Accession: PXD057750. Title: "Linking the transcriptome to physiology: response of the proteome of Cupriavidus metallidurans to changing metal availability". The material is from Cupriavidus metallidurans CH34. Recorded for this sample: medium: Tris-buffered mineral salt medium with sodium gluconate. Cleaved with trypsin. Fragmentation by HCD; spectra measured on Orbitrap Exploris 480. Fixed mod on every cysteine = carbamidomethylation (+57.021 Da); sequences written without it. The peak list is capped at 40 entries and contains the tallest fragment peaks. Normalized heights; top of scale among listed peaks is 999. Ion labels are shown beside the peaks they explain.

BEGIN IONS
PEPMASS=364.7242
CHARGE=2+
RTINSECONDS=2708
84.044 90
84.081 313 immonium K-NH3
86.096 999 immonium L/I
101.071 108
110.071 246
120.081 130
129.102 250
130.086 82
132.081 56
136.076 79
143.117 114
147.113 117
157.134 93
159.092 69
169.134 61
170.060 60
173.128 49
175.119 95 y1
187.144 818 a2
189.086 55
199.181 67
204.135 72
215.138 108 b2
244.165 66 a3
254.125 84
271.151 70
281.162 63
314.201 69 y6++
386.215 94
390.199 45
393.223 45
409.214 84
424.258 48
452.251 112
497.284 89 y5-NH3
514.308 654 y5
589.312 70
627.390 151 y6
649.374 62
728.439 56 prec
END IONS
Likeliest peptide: TLGPKGR (leaning, 70%)